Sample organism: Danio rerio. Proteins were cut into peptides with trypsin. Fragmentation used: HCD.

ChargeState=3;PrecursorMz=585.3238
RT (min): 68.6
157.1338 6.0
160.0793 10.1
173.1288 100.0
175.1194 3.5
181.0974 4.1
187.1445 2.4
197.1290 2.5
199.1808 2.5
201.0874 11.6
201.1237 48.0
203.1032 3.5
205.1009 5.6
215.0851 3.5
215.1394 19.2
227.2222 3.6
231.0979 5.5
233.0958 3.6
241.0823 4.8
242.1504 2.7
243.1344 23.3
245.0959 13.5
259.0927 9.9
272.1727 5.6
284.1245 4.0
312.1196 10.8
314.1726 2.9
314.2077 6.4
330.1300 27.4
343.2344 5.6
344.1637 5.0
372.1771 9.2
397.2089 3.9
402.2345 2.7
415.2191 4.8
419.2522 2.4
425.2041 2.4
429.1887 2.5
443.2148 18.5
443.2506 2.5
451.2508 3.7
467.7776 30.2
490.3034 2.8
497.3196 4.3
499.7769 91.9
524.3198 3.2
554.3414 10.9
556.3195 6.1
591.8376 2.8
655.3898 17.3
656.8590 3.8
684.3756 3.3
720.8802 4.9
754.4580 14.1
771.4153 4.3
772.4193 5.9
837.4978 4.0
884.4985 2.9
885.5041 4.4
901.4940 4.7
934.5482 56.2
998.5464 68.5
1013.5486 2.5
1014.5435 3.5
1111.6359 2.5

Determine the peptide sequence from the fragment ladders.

The precursor ion at m/z 585.3238 carries charge 3+, so its neutral mass is 1752.950 Da.

y ions: C-terminus first, starting mass water plus a proton (19.018):
y1 175.1194: +156.1016 = R
y2 272.1727: +97.0533 = P
y4 497.3196: +225.1469 = a gap that fits K + P (order open)
y5 554.3414: +57.0218 = G
y6 655.3898: +101.0484 = T
y7 754.4580: +99.0682 = V
y8 901.4940: +147.0360 = M(+15.99)
y9 998.5464: +97.0524 = P
y10 1111.6359: +113.0895 = L/I
Taking the last y ion from MH+ leaves 642.32 = unidentified residues

b ladder, starting at 1.007 for a proton, read from the N-terminus:
b2 201.1237: +200.1164 = a gap that fits L/I + S, or T + V (order open)
b3 314.2077: +113.0840 = L/I
b4 443.2506: +129.0429 = E

The complement of y 1111.6359 lies 200.08 from b 443.2506: a gap that fits A + E, or C + P (order open)

From these steps alone: [200.1164 Da]LE[200.08 Da]LPM[+15.9949]VTG[225.1469 Da]PR. Mass does not tell L from I, so L stands for either.

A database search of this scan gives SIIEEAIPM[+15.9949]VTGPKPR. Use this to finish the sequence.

The gap of 200.1164 is SI, calculated 200.116.
The gap of 200.08 is EA, calculated 200.080.
The gap of 225.1469 is PK, calculated 225.148.
Whole peptide: calculated 1752.944 Da, measured 1752.950.

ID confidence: 99%
Fragment annotation: 173.1288 a2, 175.1194 y1, 201.0874 int. EA, 201.1237 b2, 215.1394 int. IE-CO, 231.0979 int. EE-CO, 241.0823 int. EE-H2O, 243.1344 int. IE, 245.0959 int. PM[+15.9949], 259.0927 int. EE, 272.1727 y2, 312.1196 int. EEA-H2O, 314.1726 int. EAI, 314.2077 b3, 330.1300 int. EEA, 344.1637 int. PM[+15.9949]V, 372.1771 int. IEE, 419.2522 y8-CH4SO²⁺, 443.2148 int. IEEA, 443.2506 b4, 451.2508 y8²⁺, 467.7776 y9-CH4SO²⁺, 497.3196 y4, 499.7769 y9²⁺, 524.3198 y10-CH4SO²⁺, 554.3414 y5, 556.3195 y10²⁺, 591.8376 y11²⁺, 655.3898 y6, 720.8802 y13²⁺, 754.4580 y7, 837.4978 y8-CH4SO, 901.4940 y8, 934.5482 y9-CH4SO, 998.5464 y9, 1111.6359 y10